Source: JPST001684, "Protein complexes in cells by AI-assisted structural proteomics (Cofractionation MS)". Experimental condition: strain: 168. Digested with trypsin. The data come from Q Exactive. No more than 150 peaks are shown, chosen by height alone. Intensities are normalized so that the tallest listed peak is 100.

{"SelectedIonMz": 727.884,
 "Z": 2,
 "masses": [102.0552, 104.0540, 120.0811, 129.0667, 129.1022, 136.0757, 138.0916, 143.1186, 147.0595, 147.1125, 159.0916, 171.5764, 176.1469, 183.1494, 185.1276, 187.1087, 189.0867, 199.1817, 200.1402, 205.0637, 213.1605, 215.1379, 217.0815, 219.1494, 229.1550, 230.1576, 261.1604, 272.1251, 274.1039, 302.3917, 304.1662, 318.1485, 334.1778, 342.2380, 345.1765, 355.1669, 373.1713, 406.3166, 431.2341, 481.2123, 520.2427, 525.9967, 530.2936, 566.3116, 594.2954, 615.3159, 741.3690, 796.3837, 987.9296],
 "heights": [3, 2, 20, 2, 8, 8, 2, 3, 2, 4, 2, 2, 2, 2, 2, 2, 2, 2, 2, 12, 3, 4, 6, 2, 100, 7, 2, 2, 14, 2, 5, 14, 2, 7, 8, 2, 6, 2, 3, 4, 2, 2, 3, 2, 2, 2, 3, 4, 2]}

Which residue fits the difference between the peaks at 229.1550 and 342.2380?
The spacing comes out at 113.0830. That corresponds to leucine or isoleucine (L/I), residue mass 113.0841.

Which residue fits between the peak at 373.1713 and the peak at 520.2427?
The gap comes to 147.0714. The residue that fits is phenylalanine (F), residue mass 147.0684.

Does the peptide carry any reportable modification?
Yes. Present: oxidation on M10.

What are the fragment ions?
229.1550: y2 | 342.2380: y3 | 217.0815: b2 | 274.1039: b3 | 373.1713: b4 | 520.2427: b5 | 796.3837: b7 | 355.1669: b4-18 | 615.3159: b6-18 | 189.0867: a2 | 345.1765: a4 | 205.0637: int GM(ox) | 261.1604: int FI | 272.1251: int DGV | 304.1662: int GVF | 318.1485: int IGM(ox) | 334.1778: int YIG | 431.2341: int IGM(ox)L | 481.2123: int YIGM(ox) | 104.0540: immonium M | 120.0811: immonium F | 136.0757: immonium Y | 230.1576: y2 iso1

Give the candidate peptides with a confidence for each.
TDGVFIYIGM(ox)LPL
P(correct): 0.99

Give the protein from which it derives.
Thioredoxin reductase (trxB, P80880), residues 232 to 244.